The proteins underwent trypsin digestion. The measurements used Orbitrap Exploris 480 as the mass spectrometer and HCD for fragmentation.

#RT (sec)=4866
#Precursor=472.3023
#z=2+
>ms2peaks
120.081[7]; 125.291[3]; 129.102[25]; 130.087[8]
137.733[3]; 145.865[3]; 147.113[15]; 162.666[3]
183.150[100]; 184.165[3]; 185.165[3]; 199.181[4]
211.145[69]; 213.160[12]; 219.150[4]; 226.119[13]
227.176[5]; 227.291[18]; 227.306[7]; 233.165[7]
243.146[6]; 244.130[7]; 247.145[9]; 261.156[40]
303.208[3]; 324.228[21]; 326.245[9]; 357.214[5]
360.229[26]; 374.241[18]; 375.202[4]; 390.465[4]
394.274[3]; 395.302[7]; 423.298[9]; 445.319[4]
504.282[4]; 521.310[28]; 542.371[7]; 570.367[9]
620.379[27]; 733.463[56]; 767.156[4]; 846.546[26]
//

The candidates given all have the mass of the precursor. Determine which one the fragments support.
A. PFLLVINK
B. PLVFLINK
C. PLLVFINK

Chosen: C (PLLVFINK).

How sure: firm
Fragment assignments: a2 (183.150), b2 (211.145), y6 (733.463), y2 (261.156), y4 (521.310), y5 (620.379), y7 (846.546), int(LVF) (360.229), y1-H2O (129.102), b3 (324.228), y3 (374.241), y1 (147.113), int(LV) (213.160), b4 (423.298), b5 (570.367), int(LLV) (326.245), int(VF) (247.145), y1-NH3 (130.087), y2-NH3 (244.130), F immonium (120.081), a5 (542.371), a4 (395.302), y2-H2O (243.146), y3-NH3 (357.214), int(LL) (227.176), int(FIN) (375.202), int(LL-CO) (199.181), y4-NH3 (504.282), int(VF-CO) (219.150), int(LV-CO) (185.165)